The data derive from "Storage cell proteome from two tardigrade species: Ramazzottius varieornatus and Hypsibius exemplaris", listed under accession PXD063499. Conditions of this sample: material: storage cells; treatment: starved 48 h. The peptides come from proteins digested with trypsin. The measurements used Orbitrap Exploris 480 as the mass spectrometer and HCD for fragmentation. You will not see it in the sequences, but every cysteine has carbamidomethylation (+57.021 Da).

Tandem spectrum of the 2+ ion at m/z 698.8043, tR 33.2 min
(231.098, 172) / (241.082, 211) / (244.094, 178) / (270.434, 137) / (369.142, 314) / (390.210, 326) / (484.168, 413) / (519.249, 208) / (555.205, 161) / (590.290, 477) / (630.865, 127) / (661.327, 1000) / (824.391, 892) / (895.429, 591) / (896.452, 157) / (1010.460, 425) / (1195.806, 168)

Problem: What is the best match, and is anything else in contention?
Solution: EEQDAYAAESQR (0.99)

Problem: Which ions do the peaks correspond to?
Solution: y3 at 390.21; y4 at 519.25; y5 at 590.29; y6 at 661.33; y7 at 824.39; y8 at 895.43; y9 at 1010.46; b2-H2O at 241.08; b3-H2O at 369.14; b4-H2O at 484.17; b5-H2O at 555.21; a2 at 231.10; internal QD at 244.09

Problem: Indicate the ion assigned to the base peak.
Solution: m/z 661.327 is due to y6, that is, the last 6 residues (AAESQR), charge 1+.